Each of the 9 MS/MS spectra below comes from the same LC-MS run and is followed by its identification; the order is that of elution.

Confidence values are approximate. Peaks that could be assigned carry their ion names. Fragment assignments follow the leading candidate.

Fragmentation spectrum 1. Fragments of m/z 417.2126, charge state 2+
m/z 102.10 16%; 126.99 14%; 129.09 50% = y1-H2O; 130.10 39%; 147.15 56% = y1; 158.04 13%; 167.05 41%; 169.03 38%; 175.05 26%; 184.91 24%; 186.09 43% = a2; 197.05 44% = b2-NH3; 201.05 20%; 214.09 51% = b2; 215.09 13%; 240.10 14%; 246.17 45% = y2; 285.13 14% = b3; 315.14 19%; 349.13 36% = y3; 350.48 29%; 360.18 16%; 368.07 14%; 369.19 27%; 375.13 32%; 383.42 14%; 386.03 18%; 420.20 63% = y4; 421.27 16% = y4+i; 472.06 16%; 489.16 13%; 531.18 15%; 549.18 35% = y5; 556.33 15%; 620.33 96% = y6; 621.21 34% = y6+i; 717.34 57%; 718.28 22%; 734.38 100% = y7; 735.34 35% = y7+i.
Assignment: VNAEACVK
Probability: 0.90
Other contenders: n/a
Neutral mass: 832.411 Da

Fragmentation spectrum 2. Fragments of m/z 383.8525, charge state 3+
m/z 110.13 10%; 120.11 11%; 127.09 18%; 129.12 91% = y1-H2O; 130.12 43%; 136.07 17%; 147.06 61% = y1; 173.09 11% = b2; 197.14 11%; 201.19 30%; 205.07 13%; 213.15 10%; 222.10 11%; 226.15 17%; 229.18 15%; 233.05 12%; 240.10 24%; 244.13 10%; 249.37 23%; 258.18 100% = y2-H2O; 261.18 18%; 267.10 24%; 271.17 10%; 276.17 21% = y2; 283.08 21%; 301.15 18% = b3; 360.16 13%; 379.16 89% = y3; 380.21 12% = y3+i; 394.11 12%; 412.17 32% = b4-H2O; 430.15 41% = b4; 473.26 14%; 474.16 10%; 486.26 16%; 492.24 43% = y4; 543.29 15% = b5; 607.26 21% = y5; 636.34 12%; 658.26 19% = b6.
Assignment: GDKELDLCEK
Probability: 0.90
Other contenders: n/a
Neutral mass: 1148.536 Da

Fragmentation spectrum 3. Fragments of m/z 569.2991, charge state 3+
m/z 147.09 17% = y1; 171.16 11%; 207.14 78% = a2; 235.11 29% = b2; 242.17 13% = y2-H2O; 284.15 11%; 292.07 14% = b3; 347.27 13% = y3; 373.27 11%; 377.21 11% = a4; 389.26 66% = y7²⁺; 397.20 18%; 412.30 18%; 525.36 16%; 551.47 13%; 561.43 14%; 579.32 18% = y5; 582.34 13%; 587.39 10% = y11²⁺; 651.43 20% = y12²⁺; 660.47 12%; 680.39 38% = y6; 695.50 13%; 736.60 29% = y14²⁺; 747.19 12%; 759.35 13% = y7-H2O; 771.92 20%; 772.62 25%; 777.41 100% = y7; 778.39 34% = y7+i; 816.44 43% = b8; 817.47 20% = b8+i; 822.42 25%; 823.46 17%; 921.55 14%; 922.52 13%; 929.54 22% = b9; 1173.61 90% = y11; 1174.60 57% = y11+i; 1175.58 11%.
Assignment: YAGLKPGELPTCESLK
Probability: 0.90
Other contenders: n/a
Neutral mass: 1704.875 Da

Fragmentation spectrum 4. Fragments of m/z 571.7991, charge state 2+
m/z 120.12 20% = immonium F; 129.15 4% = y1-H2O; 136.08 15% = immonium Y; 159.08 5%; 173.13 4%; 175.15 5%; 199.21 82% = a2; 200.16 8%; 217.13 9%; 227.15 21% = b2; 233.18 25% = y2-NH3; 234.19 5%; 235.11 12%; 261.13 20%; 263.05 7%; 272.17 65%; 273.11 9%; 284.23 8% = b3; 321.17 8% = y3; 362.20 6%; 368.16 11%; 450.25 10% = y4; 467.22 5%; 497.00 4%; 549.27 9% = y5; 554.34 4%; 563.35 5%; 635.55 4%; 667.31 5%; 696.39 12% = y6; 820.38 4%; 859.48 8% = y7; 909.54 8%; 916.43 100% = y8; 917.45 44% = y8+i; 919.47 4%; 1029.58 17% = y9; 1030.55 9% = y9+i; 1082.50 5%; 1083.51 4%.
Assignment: IIGYFVEACK
Probability: 0.90
Other contenders: n/a
Neutral mass: 1141.584 Da

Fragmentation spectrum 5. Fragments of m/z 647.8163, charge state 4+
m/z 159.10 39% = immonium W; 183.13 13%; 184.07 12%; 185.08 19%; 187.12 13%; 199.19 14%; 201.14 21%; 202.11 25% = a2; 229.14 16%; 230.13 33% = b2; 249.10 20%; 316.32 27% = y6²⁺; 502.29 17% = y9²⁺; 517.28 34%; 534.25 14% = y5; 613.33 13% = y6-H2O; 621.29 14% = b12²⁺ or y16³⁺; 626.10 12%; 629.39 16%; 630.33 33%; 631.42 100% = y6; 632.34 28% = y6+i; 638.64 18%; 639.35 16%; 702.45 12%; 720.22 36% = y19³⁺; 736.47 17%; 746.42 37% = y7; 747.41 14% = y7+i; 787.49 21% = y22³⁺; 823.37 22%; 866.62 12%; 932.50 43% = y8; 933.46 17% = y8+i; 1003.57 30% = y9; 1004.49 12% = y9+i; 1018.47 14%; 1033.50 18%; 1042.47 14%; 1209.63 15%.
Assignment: NDGGSPVTHYIVECLAWDPTGTKK
Probability: 0.90
Other contenders: n/a
Neutral mass: 2587.236 Da

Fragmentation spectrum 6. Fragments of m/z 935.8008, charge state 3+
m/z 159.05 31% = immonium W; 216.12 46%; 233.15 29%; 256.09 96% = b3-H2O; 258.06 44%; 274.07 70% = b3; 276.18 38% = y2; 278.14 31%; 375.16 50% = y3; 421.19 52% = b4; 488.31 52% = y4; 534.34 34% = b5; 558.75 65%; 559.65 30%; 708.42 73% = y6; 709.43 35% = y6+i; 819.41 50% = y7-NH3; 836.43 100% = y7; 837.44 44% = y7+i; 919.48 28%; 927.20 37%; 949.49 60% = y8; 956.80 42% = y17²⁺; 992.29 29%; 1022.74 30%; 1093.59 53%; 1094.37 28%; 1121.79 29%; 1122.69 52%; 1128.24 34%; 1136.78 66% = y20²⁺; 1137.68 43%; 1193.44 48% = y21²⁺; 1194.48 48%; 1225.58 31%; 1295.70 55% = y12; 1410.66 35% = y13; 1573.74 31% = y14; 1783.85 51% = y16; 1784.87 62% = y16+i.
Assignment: SSVFLSWSKPIYDGGCEIQGYIVEK
Probability: 0.90
Other contenders: n/a
Neutral mass: 2804.381 Da

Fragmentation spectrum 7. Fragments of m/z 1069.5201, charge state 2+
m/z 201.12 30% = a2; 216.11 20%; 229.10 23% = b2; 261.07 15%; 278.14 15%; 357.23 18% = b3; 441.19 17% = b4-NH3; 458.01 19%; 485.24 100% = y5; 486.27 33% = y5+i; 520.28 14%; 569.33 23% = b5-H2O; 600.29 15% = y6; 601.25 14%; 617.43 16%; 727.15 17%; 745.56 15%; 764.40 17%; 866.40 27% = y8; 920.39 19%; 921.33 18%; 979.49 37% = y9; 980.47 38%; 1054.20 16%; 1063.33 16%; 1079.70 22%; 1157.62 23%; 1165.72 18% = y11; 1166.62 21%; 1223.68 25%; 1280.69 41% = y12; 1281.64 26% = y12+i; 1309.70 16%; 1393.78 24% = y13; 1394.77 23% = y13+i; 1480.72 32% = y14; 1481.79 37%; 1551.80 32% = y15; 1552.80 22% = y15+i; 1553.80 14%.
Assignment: DLQTEASLDSVLCYDPVAAK
Probability: 0.90
Other contenders: n/a
Neutral mass: 2137.026 Da

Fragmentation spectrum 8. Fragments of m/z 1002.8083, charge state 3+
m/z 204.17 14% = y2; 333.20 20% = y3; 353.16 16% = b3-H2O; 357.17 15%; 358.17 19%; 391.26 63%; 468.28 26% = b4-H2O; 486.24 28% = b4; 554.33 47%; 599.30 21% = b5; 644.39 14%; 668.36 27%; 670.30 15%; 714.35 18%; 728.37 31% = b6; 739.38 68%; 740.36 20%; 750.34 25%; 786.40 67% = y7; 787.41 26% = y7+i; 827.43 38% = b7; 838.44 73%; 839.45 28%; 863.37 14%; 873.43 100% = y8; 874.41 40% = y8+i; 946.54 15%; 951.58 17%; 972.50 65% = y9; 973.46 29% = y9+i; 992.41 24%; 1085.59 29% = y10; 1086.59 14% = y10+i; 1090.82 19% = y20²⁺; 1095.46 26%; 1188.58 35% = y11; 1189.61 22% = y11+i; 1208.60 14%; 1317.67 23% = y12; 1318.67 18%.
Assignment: ELQDIEVPESYSGELECIVSPENIEGK
Probability: 0.90
Other contenders: n/a
Neutral mass: 3005.403 Da

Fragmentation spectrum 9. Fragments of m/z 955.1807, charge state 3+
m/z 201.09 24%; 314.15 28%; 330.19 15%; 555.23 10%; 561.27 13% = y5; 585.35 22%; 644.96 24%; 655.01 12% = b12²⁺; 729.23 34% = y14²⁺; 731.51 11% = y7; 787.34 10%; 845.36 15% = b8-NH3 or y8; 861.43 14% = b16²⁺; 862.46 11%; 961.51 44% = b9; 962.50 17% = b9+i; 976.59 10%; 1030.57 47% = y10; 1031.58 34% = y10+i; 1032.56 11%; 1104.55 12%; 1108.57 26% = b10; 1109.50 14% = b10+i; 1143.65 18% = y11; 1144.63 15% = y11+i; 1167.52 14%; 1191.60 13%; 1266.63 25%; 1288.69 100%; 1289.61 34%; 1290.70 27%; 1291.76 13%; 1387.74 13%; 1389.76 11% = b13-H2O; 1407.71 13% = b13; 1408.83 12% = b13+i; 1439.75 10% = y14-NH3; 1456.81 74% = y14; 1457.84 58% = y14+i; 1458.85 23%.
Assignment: GLYGIKDDVFLSVPCILGQNGISDLVK
Probability: 0.90
Other contenders: n/a
Neutral mass: 2862.520 Da

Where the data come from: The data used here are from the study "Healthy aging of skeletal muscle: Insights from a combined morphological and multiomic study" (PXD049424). The specimen is from Homo sapiens. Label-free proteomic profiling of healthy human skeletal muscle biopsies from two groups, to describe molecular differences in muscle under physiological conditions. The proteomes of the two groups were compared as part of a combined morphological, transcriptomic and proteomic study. Sample details: material: skeletal muscle biopsy; clinical group: healthy (no neuromuscular disorder); extract: whole tissue protein lysate, tryptic digest. Digestion of the proteins employed trypsin. Fragmentation was carried out by HCD, with Orbitrap Fusion Lumos as the instrument. Low-resolution MS/MS; allow 0.5 m/z on fragment masses.